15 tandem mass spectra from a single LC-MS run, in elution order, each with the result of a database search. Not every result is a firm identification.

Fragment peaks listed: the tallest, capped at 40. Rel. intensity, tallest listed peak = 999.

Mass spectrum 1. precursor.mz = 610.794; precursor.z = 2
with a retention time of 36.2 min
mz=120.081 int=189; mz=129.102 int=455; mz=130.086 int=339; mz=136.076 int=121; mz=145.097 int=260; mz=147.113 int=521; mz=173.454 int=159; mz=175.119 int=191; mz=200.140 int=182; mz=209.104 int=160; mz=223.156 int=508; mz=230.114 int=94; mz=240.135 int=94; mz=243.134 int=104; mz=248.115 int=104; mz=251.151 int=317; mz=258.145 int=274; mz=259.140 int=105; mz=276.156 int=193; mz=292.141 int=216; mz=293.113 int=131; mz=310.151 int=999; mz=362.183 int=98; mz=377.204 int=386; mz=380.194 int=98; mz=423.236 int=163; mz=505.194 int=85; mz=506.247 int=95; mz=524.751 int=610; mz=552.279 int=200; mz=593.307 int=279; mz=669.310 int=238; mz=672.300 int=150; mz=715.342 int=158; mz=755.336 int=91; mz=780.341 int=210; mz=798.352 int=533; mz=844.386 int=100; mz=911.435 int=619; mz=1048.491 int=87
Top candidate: TAHIEYETEK - 0.99
Monoisotopic mass: 1219.5721 Da
Protein match: Elongation factor Tu (tuf, Q8R603)
Observed mass: 1219.573 Da
Annotated peaks:
147.11	y1+
276.16	y2+
377.20	y3+
506.25	y4+
669.31	y5+
798.35	y6+
911.44	y7+
1048.49	y8+
524.75	y8++
310.15	b3+
423.24	b4+
552.28	b5+
715.34	b6+
844.39	b7+
129.10	y1-H2O+
130.09	y1-NH3+
258.15	y2-H2O+
780.34	y6-H2O+
292.14	b3-H2O+
145.10	a2+
209.10	internal AH
223.16	internal HI-CO
243.13	internal IE
251.15	internal HI
293.11	internal EY
362.18	internal HIE-H2O
380.19	internal HIE
136.08	immonium Y

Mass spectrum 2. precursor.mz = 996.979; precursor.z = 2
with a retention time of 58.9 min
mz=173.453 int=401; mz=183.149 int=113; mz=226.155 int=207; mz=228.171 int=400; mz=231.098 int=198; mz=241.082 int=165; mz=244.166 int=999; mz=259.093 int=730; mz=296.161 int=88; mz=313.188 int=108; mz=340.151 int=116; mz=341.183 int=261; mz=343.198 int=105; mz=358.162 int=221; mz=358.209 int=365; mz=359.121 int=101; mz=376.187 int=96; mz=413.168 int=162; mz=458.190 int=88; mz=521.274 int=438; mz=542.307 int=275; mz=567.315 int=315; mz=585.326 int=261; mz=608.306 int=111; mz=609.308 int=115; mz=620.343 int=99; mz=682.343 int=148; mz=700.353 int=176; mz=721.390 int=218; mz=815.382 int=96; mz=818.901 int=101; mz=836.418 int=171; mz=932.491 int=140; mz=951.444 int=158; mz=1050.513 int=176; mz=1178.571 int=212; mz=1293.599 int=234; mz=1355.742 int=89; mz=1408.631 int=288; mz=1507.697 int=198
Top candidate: EEVKVDN(deam)QVDDTVYNPK - 0.99
Monoisotopic mass: 1991.9324 Da
Protein match: DegT/DnrJ/EryC1/StrS aminotransferase family protein (degT, D5RFH1)
Observed mass: 1991.943 Da
Annotated peaks:
244.17	y2+
358.21	y3+
521.27	y4+
620.34	y5+
721.39	y6+
836.42	y7+
951.44	y8+
1050.51	y9+
1178.57	y10+
1293.60	y11+
1408.63	y12+
1507.70	y13+
259.09	b2+
358.16	b3+
585.33	b5+
700.35	b6+
815.38	b7+
226.16	y2-H2O+
341.18	y3-NH3+
241.08	b2-H2O+
340.15	b3-H2O+
567.32	b5-H2O+
682.34	b6-H2O+
231.10	a2+
228.17	internal VK
343.20	internal KVD
359.12	internal DN(deam)Q
458.19	internal VDN(deam)Q

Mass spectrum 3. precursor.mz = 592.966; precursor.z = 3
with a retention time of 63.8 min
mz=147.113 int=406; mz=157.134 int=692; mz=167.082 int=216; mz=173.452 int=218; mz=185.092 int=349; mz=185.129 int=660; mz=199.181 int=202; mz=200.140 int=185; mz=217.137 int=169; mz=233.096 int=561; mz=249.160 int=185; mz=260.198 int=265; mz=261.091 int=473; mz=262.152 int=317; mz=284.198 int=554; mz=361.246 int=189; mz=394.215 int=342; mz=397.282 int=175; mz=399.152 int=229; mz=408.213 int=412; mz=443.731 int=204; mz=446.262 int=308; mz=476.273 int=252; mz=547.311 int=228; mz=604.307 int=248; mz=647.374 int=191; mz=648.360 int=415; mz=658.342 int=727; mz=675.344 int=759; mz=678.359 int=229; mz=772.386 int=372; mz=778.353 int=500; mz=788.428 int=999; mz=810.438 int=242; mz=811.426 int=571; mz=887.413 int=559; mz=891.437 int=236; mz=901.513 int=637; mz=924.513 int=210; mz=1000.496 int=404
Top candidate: ILH(cam)DAAHAIGAIC(cam)DSR - 0.30 / something unlisted - 0.70
Observed mass: 1775.876 Da
Annotated peaks:
262.15	y2+
778.35	y7+
891.44	y8+
678.36	b6+
408.21	b7++
443.73	b8++
199.18	a2+

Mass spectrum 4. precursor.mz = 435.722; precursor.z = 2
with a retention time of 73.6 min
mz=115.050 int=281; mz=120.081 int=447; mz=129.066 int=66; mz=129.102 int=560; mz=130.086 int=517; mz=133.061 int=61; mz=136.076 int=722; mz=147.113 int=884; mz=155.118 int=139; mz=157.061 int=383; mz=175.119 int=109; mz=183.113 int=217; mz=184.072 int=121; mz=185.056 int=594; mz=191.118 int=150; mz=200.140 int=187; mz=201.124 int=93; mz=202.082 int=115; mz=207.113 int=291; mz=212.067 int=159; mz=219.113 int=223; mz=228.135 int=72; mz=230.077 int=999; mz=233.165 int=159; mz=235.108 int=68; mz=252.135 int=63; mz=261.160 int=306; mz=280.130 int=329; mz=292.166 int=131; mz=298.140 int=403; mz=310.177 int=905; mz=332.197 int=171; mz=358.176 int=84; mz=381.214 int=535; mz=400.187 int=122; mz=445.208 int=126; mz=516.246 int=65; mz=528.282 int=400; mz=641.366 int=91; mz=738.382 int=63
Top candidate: NN(deam)IFAYK - 0.60 / N(deam)NIFAYK - 0.40
Protein match: Outer membrane protein, OMP85 family (HMPREF0397_1768, D5REY3)
Observed mass: 869.429 Da
Annotated peaks for the first candidate:
147.11	y1+
310.18	y2+
381.21	y3+
528.28	y4+
641.37	y5+
230.08	b2+
129.10	y1-H2O+
130.09	y1-NH3+
292.17	y2-H2O+
212.07	b2-H2O+
202.08	a2+
191.12	internal FA-CO
207.11	internal AY-CO
219.11	internal FA
233.17	internal IF-CO
235.11	internal AY
261.16	internal IF
332.20	internal IFA
120.08	immonium F
136.08	immonium Y

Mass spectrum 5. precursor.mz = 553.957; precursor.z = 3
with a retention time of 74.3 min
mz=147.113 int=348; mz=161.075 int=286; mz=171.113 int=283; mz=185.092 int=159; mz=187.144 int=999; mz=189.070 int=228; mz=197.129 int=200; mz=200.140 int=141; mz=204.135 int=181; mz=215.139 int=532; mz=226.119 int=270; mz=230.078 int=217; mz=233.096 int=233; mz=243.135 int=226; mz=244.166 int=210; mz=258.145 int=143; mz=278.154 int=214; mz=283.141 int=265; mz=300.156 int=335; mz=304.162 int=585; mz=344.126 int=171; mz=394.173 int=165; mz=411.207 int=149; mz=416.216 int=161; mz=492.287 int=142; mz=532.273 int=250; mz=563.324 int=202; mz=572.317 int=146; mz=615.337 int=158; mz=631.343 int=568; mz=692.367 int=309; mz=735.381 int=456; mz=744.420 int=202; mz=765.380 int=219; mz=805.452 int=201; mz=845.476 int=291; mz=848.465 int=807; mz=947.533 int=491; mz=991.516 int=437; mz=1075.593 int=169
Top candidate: GMIEGPQVLYRPN(deam)GK - 0.95
Monoisotopic mass: 1658.8450 Da
Protein match: MORN repeat protein (HMPREF0397_1313, D5RDM8)
Observed mass: 1658.849 Da
Annotated peaks:
147.11	y1+
204.14	y2+
416.22	y4+
572.32	y5+
735.38	y6+
848.47	y7+
947.53	y8+
1075.59	y9+
615.34	y11++
189.07	b2+
161.08	a2+
283.14	internal GPQ
300.16	internal IEG

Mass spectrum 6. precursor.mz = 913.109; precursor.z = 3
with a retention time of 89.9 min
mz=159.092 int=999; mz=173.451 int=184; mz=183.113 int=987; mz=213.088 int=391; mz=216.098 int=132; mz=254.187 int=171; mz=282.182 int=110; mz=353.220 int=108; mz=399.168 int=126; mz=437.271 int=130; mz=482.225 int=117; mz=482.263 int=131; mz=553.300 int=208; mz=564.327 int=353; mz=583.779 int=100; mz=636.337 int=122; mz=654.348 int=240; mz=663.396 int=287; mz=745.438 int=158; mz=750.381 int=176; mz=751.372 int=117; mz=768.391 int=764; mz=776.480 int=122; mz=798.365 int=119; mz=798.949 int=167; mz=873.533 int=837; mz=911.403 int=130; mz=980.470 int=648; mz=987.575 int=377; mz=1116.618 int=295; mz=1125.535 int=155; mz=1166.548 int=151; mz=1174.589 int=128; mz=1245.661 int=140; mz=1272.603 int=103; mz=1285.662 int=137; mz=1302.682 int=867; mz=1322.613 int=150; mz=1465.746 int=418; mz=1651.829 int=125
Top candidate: KLITCDLKNTDGYFTIDYEEVEK - 0.60 / something unlisted - 0.40
Observed mass: 2736.305 Da
Annotated peaks:
911.40	y7+
1125.54	y9+
1272.60	y10+
1245.66	b11+
1302.68	b12+
1465.75	b13+
1285.66	b12-NH3+

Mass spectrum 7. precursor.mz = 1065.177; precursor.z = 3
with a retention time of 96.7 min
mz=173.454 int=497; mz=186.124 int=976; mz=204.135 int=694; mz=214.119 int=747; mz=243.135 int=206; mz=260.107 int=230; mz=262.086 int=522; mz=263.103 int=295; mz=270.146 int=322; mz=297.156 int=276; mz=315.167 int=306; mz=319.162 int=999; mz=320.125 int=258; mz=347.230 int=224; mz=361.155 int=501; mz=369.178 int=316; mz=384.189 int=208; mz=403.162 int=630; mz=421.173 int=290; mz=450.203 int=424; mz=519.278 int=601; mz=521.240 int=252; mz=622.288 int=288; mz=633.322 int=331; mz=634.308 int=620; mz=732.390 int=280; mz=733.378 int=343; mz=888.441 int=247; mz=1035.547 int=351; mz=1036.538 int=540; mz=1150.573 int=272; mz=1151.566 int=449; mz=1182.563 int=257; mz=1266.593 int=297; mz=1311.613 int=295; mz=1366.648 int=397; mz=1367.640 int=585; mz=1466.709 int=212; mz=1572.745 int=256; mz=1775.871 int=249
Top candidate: NVTC(cam)VVAAC(cam)ENSIGPNAYRPGDILTAMN(deam)GK - 0.90
Monoisotopic mass: 3192.5002 Da
Protein match: Probable cytosol aminopeptidase (pepA, Q8RHT8)
Observed mass: 3192.509 Da
Annotated peaks:
204.14	y2+
319.16	y3+
450.20	y4+
521.24	y5+
622.29	y6+
1775.87	y17+
888.44	y17++
214.12	b2+
315.17	b3+
297.16	b3-H2O+
186.12	a2+
361.16	internal VTC(cam)

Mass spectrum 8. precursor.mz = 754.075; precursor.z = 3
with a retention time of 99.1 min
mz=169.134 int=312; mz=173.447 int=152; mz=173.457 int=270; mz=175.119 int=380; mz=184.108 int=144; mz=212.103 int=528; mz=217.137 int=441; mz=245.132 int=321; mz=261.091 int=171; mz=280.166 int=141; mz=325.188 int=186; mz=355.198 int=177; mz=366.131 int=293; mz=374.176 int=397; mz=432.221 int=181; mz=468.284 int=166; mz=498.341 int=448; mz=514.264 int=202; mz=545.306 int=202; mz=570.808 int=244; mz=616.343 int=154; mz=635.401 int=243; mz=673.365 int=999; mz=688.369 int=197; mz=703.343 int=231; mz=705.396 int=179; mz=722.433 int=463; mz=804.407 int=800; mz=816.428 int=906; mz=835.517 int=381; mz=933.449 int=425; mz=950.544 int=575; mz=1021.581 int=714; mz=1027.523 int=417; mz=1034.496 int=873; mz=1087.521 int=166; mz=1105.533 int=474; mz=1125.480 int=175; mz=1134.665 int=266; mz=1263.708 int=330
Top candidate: PRYFKNNRPVAYTTITYR - 0.25 / something unlisted - 0.75
Observed mass: 2259.203 Da
Annotated peaks:
175.12	y1+

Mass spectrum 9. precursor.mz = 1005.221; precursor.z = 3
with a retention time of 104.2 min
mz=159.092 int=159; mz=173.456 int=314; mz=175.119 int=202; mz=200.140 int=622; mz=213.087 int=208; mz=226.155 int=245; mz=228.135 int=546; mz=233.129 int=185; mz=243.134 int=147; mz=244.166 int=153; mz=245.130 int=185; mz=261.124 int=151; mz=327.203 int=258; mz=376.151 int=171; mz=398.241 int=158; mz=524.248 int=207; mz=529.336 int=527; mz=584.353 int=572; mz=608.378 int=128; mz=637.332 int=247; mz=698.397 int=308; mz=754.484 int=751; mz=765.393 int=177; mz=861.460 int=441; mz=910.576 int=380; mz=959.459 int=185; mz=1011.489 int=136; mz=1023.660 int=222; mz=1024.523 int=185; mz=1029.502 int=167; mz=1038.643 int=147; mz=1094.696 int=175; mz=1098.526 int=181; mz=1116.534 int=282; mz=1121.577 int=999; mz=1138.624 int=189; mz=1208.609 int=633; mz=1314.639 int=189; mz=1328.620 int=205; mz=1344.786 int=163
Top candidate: NIVAAELADKC(cam)EIQLSYAIGVPKPVSVK selected as M+1 - 0.90
Monoisotopic mass: 3011.6365 Da
Protein match: S-adenosylmethionine synthase (metK, Q8RGE5)
Observed mass: 3012.641 Da (M+1 peak)
Annotated peaks:
529.34	y5+
754.48	y7+
910.58	y9+
1023.66	y10+
1094.70	y11+
1344.79	y13+
228.14	b2+
327.20	b3+
398.24	b4+
1314.64	b12+
1121.58	b21-NH3++
200.14	a2+
226.16	internal PK
243.13	internal EL
608.38	internal PKPVSV

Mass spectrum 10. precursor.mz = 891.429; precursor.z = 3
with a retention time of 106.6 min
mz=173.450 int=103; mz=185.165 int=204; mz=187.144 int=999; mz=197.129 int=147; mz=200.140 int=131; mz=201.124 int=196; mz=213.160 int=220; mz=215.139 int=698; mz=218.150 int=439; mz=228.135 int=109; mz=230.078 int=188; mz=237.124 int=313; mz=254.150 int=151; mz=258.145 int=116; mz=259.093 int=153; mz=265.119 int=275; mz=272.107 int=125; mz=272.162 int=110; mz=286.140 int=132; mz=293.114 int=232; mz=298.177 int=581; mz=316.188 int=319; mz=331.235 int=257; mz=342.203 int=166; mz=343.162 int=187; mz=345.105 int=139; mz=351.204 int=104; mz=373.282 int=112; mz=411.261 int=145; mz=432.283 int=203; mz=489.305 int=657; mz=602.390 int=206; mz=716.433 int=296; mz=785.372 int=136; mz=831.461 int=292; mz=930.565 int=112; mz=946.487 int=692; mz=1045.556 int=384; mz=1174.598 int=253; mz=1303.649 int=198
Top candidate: TLTISDN(deam)GIGMTYEEVDDNIGTIAK selected as M+1 - 0.85 / something unlisted - 0.15
Monoisotopic mass: 2670.2582 Da
Protein match: Chaperone protein HtpG (htpG, Q8RGH4)
Observed mass: 2671.265 Da (M+1 peak)
Annotated peaks:
218.15	y2+
331.24	y3+
432.28	y4+
489.31	y5+
602.39	y6+
716.43	y7+
831.46	y8+
946.49	y9+
1045.56	y10+
1174.60	y11+
1303.65	y12+
215.14	b2+
316.19	b3+
200.14	y2-H2O+
201.12	y2-NH3+
197.13	b2-H2O+
298.18	b3-H2O+
411.26	b4-H2O+
785.37	b8-H2O+
187.14	a2+
228.14	internal NI
230.08	internal DN
237.12	internal TY-CO
254.15	internal IGT-H2O
259.09	internal EE
265.12	internal TY
272.16	internal IGT
286.14	internal N(deam)GI
293.11	internal YE
343.16	internal DNI
345.11	internal DDN

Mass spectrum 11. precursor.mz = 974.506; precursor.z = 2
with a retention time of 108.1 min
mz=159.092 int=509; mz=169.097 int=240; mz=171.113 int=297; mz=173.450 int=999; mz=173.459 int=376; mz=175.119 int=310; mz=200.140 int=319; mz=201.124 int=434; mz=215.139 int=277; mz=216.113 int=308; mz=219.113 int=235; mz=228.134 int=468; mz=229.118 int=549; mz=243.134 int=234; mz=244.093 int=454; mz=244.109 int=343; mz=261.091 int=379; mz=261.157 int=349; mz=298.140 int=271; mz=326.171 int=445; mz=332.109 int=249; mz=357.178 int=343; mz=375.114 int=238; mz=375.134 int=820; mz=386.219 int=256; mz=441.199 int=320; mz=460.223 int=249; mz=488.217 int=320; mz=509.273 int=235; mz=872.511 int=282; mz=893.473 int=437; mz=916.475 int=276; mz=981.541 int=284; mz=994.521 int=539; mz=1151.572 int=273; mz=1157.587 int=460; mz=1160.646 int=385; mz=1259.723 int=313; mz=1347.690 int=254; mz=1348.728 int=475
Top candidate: MENLIANDGVGEIAFLNK - 0.50 / something unlisted - 0.50
Observed mass: 1946.997 Da
Annotated peaks:
261.16	y2+
1347.69	y13+
261.09	b2+
375.13	b3+
488.22	b4+
460.22	a4+

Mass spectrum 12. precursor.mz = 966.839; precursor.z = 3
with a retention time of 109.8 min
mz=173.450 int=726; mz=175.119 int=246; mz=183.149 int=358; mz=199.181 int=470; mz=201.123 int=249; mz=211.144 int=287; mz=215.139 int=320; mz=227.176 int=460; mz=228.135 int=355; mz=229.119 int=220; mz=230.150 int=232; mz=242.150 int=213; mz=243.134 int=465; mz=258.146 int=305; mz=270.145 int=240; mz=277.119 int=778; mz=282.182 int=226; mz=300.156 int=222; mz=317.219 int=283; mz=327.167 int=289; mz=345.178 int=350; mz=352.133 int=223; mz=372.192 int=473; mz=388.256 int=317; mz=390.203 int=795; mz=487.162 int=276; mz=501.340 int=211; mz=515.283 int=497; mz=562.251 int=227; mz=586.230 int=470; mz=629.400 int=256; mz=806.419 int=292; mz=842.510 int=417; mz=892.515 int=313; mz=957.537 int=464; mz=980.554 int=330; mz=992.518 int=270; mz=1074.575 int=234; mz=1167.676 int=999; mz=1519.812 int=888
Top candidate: SSIGMYLDTSGINYTKPIN(deam)NVGALAGLK - 0.85 / something unlisted - 0.15
Monoisotopic mass: 2897.4845 Da
Protein match: Autotransporter beta-domain protein (HMPREF0397_1283, D5RDJ8)
Observed mass: 2897.495 Da
Annotated peaks:
317.22	y3+
388.26	y4+
501.34	y5+
629.40	y7+
842.51	y9+
957.54	y10+
1167.68	y12+
345.18	b4+
270.15	b3-H2O+
327.17	b4-H2O+
228.14	internal VGA
242.15	internal GAL
258.15	internal SIG
352.13	internal GMY

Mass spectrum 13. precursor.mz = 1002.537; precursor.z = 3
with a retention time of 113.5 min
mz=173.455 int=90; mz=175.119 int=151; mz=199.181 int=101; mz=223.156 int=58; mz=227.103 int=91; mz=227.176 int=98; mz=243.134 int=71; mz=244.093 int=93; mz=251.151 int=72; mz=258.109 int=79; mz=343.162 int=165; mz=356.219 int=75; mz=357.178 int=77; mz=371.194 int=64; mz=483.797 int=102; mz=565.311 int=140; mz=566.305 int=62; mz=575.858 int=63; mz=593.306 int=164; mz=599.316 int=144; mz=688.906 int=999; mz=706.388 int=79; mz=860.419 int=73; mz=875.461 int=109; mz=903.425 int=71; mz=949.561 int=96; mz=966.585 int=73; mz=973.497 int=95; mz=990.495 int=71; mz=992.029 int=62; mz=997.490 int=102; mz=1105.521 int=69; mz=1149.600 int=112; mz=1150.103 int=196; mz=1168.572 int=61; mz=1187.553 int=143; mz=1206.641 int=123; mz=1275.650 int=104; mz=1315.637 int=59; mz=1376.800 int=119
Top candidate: IDNLHISIDMNVFDPEIAPGVSVPVRR selected as M+2 - 0.90
Monoisotopic mass: 3002.5648 Da
Protein match: arginase (cad, D5RE99)
Observed mass: 3004.589 Da (M+2 peak)
Annotated peaks:
175.12	y1+
966.59	y9+
483.80	y9++
575.86	y11++
1376.80	y13+
688.91	y13++
992.03	y18++
1149.60	y21++
343.16	b3+
593.31	b5+
706.39	b6+
949.56	y9-NH3+
565.31	a5+
223.16	internal LH-CO
227.10	internal PE
243.13	internal EI
251.15	internal LH
1150.10	y21++ isotope

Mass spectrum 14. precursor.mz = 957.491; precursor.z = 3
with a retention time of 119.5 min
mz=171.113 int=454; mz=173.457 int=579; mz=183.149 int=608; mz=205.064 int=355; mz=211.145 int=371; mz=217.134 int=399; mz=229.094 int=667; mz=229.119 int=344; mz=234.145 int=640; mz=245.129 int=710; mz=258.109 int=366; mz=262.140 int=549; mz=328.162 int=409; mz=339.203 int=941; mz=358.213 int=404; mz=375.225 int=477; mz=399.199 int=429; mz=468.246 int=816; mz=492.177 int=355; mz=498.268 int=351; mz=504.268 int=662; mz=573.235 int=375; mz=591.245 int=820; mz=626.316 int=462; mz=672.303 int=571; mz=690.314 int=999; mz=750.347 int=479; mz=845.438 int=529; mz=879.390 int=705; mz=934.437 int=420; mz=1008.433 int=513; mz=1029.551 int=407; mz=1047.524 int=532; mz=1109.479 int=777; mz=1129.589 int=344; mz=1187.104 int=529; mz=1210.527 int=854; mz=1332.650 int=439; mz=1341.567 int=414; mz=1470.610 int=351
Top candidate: AVNNVN(deam)TEIREALLGMDALNQVEIDK - 0.40 / something unlisted - 0.60
Observed mass: 2869.451 Da
Annotated peaks:
262.14	y2+
375.23	y3+
504.27	y4+
845.44	y7+
1029.55	y9+
1332.65	y12+
1129.59	y20++
1187.10	y21++
171.11	b2+
399.20	b4+
498.27	b5+
328.16	internal VNN

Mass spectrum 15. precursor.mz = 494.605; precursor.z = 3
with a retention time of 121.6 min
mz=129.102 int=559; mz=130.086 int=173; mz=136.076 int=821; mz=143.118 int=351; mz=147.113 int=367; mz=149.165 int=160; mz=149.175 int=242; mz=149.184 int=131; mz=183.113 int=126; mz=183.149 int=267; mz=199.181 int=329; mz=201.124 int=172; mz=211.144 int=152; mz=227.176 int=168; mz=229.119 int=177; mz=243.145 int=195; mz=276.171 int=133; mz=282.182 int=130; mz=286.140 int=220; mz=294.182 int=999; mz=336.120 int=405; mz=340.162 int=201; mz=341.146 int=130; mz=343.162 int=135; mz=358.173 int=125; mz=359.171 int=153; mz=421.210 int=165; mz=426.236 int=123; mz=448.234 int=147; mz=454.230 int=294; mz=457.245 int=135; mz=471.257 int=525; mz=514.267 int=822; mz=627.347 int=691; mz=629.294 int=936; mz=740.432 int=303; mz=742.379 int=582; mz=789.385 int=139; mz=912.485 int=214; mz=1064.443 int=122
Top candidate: KNN(deam)LVGLLDGYFK - 0.60 / KN(deam)NLVGLLDGYFK - 0.35
Protein match: Formate acetyltransferase (pflB, D5RDZ7)
Observed mass: 1480.793 Da
Annotated peaks for the first candidate:
147.11	y1+
294.18	y2+
457.25	y3+
514.27	y4+
629.29	y5+
742.38	y6+
912.49	y8+
243.15	b2+
358.17	b3+
471.26	b4+
627.35	b6+
740.43	b7+
129.10	y1-H2O+
130.09	y1-NH3+
276.17	y2-H2O+
448.23	y8-NH3++
340.16	b3-H2O+
341.15	b3-NH3+
454.23	b4-NH3+
199.18	internal LL-CO
201.12	internal N(deam)L-CO
227.18	internal LL
229.12	internal N(deam)L
286.14	internal LDG
336.12	internal DGY
343.16	internal NN(deam)L
136.08	immonium Y

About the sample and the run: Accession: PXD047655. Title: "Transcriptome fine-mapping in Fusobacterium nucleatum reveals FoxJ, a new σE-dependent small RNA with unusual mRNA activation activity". The specimen is from Fusobacterium nucleatum subsp. nucleatum ATCC 23726. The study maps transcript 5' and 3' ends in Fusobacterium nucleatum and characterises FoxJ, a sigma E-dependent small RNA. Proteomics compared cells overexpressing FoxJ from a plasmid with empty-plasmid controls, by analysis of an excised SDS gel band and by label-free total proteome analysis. Conditions of this sample: strain: ATCC 23726; material: cells; genome: NZ_CP028109.1. Protease for the digest: trypsin. MS instrument: Orbitrap Fusion | fragmentation: HCD.